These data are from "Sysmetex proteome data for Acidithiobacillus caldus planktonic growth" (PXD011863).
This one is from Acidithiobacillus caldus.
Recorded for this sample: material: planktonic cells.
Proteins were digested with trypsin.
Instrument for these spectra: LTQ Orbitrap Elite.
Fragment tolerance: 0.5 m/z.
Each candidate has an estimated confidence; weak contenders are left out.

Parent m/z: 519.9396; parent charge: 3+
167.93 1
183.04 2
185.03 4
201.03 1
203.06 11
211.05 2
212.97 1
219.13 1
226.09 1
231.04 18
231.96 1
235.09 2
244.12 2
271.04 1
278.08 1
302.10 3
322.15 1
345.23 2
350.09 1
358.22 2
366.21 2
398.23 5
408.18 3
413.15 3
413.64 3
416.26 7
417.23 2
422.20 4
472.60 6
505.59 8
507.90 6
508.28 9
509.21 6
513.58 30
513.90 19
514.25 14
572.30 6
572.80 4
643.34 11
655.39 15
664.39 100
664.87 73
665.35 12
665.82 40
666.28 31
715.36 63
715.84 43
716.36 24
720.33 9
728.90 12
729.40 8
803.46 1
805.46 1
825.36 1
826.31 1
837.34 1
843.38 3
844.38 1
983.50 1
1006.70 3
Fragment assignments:
mz,ion
244.12,y2 +PK
345.23,y3 +T
416.26,y4 +A
1006.70,y8
664.39,y11²⁺ +AIH
728.90,y12²⁺ +E
231.04,b2 +TE
302.10,b3 +A
655.39,y11-H2O²⁺
203.06,a2
715.36,y6 or b6
720.33,y12-NH3²⁺ or y12-H2O²⁺
513.90,parent-H2O³⁺
417.23,y4 iso1
Putative IDs:
  TEAIHYQWLATPK, 99%
Calculated monoisotopic mass: 1556.7987 Da | Error: -1.1 ppm | Backbone bonds with an ion: 7 of 12 | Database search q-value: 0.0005 | Organism: Acidithiobacillus caldus | Observed mass: 1556.797 Da | Residues whose order the peaks leave open: I4-H5, Y6-L9, P12-K13